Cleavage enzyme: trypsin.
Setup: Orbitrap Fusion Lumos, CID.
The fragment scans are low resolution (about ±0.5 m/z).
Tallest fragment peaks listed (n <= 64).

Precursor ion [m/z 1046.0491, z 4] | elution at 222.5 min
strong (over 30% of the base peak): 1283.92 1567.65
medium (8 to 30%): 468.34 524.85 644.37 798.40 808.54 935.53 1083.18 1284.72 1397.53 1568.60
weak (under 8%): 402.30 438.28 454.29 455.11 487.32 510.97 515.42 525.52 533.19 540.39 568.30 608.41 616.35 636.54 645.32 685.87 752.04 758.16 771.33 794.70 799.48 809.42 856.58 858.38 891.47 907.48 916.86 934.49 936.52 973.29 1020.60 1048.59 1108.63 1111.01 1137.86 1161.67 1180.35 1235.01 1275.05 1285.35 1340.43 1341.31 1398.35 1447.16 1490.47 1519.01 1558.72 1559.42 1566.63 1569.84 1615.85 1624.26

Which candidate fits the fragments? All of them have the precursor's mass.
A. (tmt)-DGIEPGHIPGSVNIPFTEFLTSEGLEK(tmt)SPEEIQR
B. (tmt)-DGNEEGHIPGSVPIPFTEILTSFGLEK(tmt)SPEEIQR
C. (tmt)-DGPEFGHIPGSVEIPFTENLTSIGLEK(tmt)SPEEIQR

A, namely (tmt)-DGIEPGHIPGSVNIPFTEFLTSEGLEK(tmt)SPEEIQR.

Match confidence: 0.99
Matched peaks: b7++ (468.34); b3 (515.42); b8++ (524.85); b4 (644.37); b4 M+1 (645.32); b13++ (752.04); y11++ (758.16); b6 (798.40); b6 M+1 (799.48); b14++ (808.54); y7 (858.38); y14++ (916.86); b7 (935.53); b7 M+1 (936.52); a8 (1020.60); y27+++ (1083.18); y20++ (1283.92); y21++ (1340.43); y22++ (1397.53); y23++ (1447.16); y24++ (1490.47); y25++ (1519.01); y26++ (1567.65); y27++ (1624.26)